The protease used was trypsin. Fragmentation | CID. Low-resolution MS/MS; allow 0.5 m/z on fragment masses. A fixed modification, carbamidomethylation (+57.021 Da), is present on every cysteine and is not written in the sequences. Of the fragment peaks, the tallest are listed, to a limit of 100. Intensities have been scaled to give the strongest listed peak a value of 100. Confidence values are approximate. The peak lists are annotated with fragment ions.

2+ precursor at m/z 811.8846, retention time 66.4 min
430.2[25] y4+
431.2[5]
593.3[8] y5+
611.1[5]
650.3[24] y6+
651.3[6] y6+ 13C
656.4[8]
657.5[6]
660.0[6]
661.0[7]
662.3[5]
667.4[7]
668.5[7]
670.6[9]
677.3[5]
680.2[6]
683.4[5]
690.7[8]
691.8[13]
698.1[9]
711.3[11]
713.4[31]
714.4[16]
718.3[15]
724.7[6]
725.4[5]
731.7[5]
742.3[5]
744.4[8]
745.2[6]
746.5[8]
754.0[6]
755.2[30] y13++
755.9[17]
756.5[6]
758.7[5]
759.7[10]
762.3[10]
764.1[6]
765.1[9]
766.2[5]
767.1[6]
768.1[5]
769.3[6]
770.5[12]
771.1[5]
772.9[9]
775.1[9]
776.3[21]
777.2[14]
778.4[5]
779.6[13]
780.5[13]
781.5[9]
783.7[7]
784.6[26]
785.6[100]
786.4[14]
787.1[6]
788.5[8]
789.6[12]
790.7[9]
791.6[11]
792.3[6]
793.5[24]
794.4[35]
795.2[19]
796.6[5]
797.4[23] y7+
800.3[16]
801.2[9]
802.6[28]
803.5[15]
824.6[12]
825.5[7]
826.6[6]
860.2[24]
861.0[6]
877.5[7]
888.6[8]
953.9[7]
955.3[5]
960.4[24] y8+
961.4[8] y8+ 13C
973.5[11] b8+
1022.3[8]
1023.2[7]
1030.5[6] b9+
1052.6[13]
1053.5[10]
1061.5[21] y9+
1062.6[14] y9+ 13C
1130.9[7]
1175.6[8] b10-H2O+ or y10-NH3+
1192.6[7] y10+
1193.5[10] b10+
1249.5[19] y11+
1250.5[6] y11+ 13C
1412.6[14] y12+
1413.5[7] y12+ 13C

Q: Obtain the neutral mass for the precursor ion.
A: 1621.755 Da. Working: subtract the proton mass 1.00728 from the m/z, then multiply by 2.

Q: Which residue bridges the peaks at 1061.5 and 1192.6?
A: The residue mass of methionine (M) is 131.0, which matches the gap of 131.1.

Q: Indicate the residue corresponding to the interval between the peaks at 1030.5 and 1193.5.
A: The two peaks differ by 163.0; this matches tyrosine (Y), residue mass 163.1.

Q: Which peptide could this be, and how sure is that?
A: {"LPYGMTYFGYPTGR": "99%"}

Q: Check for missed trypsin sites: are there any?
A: No site was missed.

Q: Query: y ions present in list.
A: y4, y5, y6, y7, y8, y9, y10, y11, y12 and y13.

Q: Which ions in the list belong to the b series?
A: b8, b9 and b10.